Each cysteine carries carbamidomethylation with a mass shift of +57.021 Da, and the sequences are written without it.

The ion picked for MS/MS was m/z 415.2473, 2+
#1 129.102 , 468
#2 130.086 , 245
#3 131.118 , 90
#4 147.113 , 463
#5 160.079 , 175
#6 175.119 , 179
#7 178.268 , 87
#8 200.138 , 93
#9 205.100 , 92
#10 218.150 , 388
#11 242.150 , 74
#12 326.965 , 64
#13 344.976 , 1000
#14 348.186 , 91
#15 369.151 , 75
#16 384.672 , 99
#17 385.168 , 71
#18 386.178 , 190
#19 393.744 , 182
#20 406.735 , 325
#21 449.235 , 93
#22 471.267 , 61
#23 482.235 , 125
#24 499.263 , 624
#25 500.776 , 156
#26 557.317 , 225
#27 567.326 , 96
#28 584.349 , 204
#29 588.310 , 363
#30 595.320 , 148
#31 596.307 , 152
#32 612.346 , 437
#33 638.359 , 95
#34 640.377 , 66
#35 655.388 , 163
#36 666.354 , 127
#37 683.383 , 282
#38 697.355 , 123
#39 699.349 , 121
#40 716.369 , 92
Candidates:
1. (+43.01)-RGEIIAK - fairly confident
Mods: carbamylation on the N-terminus
Monoisotopic mass: 828.4818 Da
Precursor mass error: -2.1 ppm
Explained intensity: 54%
Cleavages seen: 4 of 6
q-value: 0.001
Protein: Heterogeneous nuclear ribonucleoprotein M (Hnrnpm, Q9D0E1)
Position in protein: 381-387
Protein's organism: Mus musculus
Observed mass: 828.480 Da
Residues the ladder does not order: R1-E3
Fragment annotation:
147.113 → y1
218.150 → y2
386.178 → b3
499.263 → b4
612.346 → b5
683.383 → b6
129.102 → y1-18
130.086 → y1-17
200.138 → y2-18
369.151 → b3-17
482.235 → b4-17
595.320 → b5-17
666.354 → b6-17
471.267 → a4
584.349 → a5
655.388 → a6
406.735 → precursor-17(2+)

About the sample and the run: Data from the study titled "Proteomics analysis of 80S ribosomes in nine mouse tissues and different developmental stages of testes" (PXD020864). Species of origin: Mus musculus. Experimental condition: material: testis; time: 4 weeks postnatal; extract: 80S ribosome (monosome) proteins. Cleaved with trypsin. Spectra were acquired by HCD fragmentation; the instrument was Orbitrap Fusion Lumos.